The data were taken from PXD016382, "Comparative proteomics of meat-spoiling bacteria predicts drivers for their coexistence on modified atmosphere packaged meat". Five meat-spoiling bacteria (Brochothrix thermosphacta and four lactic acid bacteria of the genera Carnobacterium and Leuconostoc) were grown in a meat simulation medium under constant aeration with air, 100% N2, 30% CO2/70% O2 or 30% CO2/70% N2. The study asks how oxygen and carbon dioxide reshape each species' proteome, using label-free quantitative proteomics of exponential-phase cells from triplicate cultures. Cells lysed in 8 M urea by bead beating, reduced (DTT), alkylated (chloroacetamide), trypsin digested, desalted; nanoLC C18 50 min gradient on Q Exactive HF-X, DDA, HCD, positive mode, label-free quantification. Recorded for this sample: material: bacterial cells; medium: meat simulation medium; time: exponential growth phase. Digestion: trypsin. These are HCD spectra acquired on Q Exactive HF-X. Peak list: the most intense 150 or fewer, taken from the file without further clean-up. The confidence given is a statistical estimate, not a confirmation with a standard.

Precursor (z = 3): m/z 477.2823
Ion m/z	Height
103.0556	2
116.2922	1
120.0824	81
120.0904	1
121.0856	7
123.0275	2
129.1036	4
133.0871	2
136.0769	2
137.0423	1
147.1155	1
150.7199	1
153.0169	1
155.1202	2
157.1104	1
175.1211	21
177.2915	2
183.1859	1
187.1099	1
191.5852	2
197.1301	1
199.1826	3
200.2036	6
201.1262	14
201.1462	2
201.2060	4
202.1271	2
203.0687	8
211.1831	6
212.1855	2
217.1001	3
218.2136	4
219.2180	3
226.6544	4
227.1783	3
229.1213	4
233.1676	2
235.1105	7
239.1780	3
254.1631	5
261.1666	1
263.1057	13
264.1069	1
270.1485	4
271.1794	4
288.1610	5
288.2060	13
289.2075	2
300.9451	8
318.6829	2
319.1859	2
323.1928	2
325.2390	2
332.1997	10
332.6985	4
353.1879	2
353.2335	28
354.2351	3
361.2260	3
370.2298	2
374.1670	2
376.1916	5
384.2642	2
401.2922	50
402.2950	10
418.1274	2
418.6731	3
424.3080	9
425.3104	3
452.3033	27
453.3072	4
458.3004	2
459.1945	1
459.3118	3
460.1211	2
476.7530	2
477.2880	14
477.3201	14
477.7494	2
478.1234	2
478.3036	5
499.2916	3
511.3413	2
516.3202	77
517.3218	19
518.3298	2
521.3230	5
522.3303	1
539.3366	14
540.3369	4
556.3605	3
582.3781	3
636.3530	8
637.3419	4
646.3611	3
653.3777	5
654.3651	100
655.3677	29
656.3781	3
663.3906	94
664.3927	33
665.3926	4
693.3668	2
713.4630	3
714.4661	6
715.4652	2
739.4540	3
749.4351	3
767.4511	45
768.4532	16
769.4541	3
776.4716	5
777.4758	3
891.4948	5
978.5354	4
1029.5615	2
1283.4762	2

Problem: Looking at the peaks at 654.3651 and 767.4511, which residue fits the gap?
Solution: The distance between the peaks is 113.0860, which fits the residue mass of leucine or isoleucine (L/I), 113.0841.

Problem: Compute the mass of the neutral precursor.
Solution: Neutral mass = 3 × (m/z − 1.00728) = 1428.825 Da.

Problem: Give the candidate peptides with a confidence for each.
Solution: RPVVSN(deam)LFDLLR
Posterior probability: 0.99

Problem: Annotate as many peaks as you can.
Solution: b6 at 654.3651; y5 at 663.3906; imm F at 120.0824; y4 at 516.3202; y3 at 401.2922; b7 at 767.4511; y5 M+1 at 664.3927; b6 M+1 at 655.3677; b3 at 353.2335; b4 at 452.3033; y1 at 175.1211; y4 M+1 at 517.3218; b7 M+1 at 768.4532; internal N(deam)L-CO at 201.1262; b5 at 539.3366; y2 at 288.2060; internal FD at 263.1057; y5++ at 332.1997; y3 M+1 at 402.2950; a4 at 424.3080; internal SN(deam) at 203.0687; b6-H2O at 636.3530; internal FD-CO at 235.1105; imm F M+1 at 121.0856; internal N(deam)LF at 376.1916; y6 at 776.4716; b5-H2O at 521.3230; b2 at 254.1631; b5 M+1 at 540.3369; b6-NH3 at 637.3419; internal N(deam)L at 229.1213; y2-NH3 at 271.1794; b4 M+1 at 453.3072; b4++ at 226.6544; y5 M+2 at 665.3926; y5++ M+1 at 332.6985; y8 at 978.5354; internal LL at 227.1783; y5-NH3 at 646.3611; b3 M+1 at 354.2351; a7 at 739.4540; b7-H2O at 749.4351; b7 M+2 at 769.4541; y4-NH3 at 499.2916; internal LL-CO at 199.1826; a4 M+1 at 425.3104; y6 M+1 at 777.4758; y3-NH3 at 384.2642; y4 M+2 at 518.3298; a3 at 325.2390; y5-H2O++ at 323.1928; a5 at 511.3413; b6-H2O++ at 318.6829; internal N(deam)L-CO M+1 at 202.1271; y2 M+1 at 289.2075; internal FD M+1 at 264.1069; y1-H2O at 157.1104; internal PV at 197.1301; b5-H2O M+1 at 522.3303; b5-H2O++ at 261.1666; internal VS at 187.1099

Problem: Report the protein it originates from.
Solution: Sucrose phosphorylase (gtfA, A0AB35FY39, Leuconostoc gelidum), residues 411 to 422 (other genes whose proteins hold it: 2).

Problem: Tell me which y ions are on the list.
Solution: y1, y2, y3, y4, y5, y6 and y8.